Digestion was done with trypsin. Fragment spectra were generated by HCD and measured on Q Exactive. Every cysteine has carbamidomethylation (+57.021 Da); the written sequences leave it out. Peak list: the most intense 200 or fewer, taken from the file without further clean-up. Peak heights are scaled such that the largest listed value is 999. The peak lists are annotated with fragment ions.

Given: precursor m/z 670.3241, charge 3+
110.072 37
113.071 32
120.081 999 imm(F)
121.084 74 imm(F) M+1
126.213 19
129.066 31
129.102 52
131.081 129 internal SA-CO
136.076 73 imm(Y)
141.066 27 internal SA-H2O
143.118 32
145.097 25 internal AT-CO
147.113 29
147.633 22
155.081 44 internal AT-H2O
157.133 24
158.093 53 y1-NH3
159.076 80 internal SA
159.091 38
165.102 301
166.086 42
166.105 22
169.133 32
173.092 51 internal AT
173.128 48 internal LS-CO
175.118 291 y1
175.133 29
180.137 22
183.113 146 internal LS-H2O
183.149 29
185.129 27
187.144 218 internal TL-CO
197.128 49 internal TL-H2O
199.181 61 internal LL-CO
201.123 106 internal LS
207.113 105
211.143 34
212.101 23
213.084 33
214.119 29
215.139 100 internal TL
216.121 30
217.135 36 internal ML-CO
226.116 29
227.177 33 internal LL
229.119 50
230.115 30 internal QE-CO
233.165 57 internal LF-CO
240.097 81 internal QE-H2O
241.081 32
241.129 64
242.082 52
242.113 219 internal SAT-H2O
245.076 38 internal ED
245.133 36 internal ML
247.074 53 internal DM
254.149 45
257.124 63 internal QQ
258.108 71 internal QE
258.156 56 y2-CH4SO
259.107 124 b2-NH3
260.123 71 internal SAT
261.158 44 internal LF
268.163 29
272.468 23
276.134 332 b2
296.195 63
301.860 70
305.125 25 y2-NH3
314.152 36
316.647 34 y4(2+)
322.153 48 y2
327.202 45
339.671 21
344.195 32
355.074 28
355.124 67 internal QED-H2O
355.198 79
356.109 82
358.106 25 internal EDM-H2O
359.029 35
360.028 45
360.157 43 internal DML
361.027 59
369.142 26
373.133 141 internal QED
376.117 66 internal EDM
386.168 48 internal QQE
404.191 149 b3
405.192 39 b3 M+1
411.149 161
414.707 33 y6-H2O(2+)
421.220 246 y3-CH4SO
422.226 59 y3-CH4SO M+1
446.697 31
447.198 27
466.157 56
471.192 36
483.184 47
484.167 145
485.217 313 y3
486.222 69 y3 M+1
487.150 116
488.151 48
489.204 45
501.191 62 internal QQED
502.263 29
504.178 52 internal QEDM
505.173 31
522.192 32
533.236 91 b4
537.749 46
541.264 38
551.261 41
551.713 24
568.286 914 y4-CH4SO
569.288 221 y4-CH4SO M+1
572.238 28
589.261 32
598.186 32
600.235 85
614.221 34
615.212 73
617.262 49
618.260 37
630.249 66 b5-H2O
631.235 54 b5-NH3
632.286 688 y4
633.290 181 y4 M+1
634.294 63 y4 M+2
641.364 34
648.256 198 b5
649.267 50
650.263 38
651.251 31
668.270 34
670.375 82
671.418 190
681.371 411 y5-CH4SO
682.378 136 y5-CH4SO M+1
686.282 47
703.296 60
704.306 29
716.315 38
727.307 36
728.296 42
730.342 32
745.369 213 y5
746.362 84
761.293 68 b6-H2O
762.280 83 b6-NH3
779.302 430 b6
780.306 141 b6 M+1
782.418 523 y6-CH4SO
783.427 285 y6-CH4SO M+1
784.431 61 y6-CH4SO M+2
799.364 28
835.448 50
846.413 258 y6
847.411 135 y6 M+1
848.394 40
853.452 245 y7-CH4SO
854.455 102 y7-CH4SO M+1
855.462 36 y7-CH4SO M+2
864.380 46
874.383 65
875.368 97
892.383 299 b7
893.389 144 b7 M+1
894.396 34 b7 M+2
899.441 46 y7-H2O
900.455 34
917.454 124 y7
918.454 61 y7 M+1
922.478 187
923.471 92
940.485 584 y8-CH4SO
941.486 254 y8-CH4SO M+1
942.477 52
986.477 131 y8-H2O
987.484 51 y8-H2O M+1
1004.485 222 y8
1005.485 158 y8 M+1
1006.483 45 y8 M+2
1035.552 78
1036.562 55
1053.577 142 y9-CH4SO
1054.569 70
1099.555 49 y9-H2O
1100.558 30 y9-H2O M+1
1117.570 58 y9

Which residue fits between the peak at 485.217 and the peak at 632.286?
Gap of 147.069 observed, consistent with residue mass 147.068 for phenylalanine (F).

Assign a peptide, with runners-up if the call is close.
FQQEDMLLSATLFYM(ox)R, probability 0.99

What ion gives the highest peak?
m/z 120.081 = imm(F); the immonium ion of phenylalanine.